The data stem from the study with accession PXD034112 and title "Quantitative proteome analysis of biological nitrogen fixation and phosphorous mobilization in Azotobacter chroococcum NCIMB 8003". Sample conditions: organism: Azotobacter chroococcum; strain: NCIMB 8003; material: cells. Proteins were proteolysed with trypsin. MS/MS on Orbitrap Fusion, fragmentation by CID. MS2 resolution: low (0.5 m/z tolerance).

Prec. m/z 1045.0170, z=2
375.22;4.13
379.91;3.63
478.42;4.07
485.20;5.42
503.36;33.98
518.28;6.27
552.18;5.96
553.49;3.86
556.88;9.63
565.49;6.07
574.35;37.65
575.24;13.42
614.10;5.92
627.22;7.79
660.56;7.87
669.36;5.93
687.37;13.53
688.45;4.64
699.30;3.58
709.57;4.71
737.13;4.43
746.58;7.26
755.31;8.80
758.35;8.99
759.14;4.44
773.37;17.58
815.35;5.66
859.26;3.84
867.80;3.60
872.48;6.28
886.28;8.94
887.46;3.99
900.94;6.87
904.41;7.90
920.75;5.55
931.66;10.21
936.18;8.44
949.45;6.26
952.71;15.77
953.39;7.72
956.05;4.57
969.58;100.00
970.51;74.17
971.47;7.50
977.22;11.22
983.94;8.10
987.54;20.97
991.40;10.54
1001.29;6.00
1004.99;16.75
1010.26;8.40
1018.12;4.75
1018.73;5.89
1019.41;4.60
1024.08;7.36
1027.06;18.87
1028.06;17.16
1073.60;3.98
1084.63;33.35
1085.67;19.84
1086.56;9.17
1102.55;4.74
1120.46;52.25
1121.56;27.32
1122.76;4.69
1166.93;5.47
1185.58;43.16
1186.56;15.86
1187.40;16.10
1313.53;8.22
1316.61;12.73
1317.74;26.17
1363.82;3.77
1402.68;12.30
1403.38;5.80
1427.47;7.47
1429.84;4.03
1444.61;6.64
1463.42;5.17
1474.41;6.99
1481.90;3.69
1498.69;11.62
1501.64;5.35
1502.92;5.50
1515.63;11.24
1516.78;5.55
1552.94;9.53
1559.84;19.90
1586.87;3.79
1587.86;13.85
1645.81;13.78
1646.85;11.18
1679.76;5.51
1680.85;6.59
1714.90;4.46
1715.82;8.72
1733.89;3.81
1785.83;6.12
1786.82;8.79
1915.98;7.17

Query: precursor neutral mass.
2088.019 Da, the result of (m/z minus 1.00728) times 2.

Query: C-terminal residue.
That is arginine (R).

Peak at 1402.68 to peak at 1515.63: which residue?
The separation is 112.95, consistent with leucine or isoleucine (L/I) at residue mass 113.08.

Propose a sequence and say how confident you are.
LAATSSGGQMTDPNALAQAER (0.99)

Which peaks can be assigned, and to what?
ion	m/z
y9	969.58
y9 iso1	970.51
b12	1120.46
y11	1185.58
y5	574.35
y4	503.36
y10	1084.63
b12 iso1	1121.56
b11-H2O	987.54
y10 iso1	1085.67
b9	773.37
y11 iso1	1186.56
y16	1645.81
y6	687.37
y5 iso1	575.24
y12	1316.61
b15	1402.68
b16-NH3	1498.69
b16	1515.63
y16 iso1	1646.85
y7	758.35
b9-H2O	755.31
y17-NH3	1715.82
b14-H2O	1313.53
b10	904.41
y13	1444.61
y8	872.48
b19	1785.83
y6-H2O	669.36
b16 iso1	1516.78
y4-H2O	485.20
y14	1501.64
b12-H2O	1102.55
y6 iso1	688.45
b18	1714.90
y3	375.22
b17	1586.87

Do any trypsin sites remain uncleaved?
Zero.